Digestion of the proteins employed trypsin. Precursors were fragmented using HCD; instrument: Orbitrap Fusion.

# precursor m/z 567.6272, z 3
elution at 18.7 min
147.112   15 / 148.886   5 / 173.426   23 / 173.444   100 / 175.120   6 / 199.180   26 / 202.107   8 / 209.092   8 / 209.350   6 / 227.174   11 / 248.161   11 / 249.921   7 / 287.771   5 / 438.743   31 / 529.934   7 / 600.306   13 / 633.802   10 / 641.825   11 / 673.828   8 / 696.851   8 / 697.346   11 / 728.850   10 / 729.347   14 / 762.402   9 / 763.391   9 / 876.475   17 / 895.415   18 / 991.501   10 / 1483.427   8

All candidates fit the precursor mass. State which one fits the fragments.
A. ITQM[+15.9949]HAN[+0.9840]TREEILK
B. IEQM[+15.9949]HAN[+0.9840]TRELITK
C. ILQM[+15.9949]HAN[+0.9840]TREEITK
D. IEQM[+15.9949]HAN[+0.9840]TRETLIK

C = ILQM[+15.9949]HAN[+0.9840]TREEITK. Per candidate, the matched b and y ions number 1 for A, 2 for B, 8 for C and 1 for D.

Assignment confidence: secure
Peak identities: {"y1": 147.112, "a2": 199.180, "b2": 227.174, "y2": 248.161, "y7^2+": 438.743, "y13^3+": 529.934, "y10^2+": 600.306, "y11-CH4SO^2+": 641.825, "y11^2+": 673.828, "y12-H2O^2+": 728.850, "y12-NH3^2+": 729.347, "y7": 876.475, "y8": 991.501}